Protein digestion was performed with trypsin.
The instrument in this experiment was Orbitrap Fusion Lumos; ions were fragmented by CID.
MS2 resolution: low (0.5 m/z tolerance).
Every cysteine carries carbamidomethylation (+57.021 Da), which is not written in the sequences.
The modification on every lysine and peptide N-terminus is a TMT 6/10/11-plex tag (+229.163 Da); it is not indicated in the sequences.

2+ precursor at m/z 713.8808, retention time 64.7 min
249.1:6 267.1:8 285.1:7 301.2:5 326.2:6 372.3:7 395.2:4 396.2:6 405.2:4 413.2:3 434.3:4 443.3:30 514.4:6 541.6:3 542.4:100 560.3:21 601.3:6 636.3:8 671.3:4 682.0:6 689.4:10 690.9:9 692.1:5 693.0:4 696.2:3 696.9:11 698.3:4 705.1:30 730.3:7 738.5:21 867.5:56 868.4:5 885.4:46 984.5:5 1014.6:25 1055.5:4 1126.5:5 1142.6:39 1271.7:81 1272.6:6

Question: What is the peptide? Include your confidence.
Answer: AAAVPVEFQEH
Confidence: 99%

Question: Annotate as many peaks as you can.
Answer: 542.4 [b4] | 1271.7 [b10] | 867.5 [b7] | 885.4 [y7] | 1142.6 [b9] | 705.1 [parent-H2O++] | 443.3 [b3] | 1014.6 [b8] | 560.3 [y4] | 738.5 [b6] | 689.4 [y5] | 267.1 [y2-H2O] | 372.3 [b2] | 285.1 [y2] | 396.2 [y3-NH3] | 1272.6 [b10 isotope] | 514.4 [a4] | 1126.5 [y10] | 984.5 [y8] | 301.2 [b1] | 395.2 [y3-H2O] | 671.3 [y5-H2O] | 1055.5 [y9] | 413.2 [y3]